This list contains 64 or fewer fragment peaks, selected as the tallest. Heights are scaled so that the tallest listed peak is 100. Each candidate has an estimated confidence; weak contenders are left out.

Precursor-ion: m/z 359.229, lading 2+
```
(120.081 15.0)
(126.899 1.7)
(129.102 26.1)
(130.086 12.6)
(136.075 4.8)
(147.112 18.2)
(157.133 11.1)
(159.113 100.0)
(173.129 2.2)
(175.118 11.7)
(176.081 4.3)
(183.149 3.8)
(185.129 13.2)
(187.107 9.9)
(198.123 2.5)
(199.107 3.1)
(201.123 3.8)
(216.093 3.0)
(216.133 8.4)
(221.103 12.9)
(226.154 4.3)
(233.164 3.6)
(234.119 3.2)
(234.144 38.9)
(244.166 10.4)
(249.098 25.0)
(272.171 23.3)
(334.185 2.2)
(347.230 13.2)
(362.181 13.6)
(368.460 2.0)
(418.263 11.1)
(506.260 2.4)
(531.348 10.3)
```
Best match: SVLAISK
Estimated confidence: 0.99
Explained intensity: 64%; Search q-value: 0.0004; Measured neutral mass: 716.443 Da; Residues whose order the peaks leave open: S1-V2
Explained peaks:
```
(120.081 15.0) (none)
(126.899 1.7) (none)
(129.102 26.1) (y1-18)
(130.086 12.6) (y1-17)
(136.075 4.8) (none)
(147.112 18.2) (y1)
(157.133 11.1) (LA-28 internal)
(159.113 100.0) (a2)
(173.129 2.2) (none)
(175.118 11.7) (none)
(176.081 4.3) (none)
(183.149 3.8) (none)
(185.129 13.2) (LA internal)
(187.107 9.9) (b2)
(198.123 2.5) (none)
(199.107 3.1) (none)
(201.123 3.8) (y4-17^2+)
(216.093 3.0) (none)
(216.133 8.4) (y2-18)
(221.103 12.9) (none)
(226.154 4.3) (none)
(233.164 3.6) (none)
(234.119 3.2) (none)
(234.144 38.9) (y2)
(244.166 10.4) (none)
(249.098 25.0) (none)
(272.171 23.3) (none)
(334.185 2.2) (none)
(347.230 13.2) (y3)
(362.181 13.6) (none)
(368.460 2.0) (none)
(418.263 11.1) (y4)
(506.260 2.4) (none)
(531.348 10.3) (y5)
```

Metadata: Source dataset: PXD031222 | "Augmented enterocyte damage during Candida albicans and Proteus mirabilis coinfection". Species listed for the study: Candida albicans and Proteus mirabilis HI4320. Recorded for this sample: strain: HI4320; medium: KBM cell culture medium; treatment: none (unconditioned medium); time: 5 h. Digested with trypsin. The measurements were made on Q Exactive HF.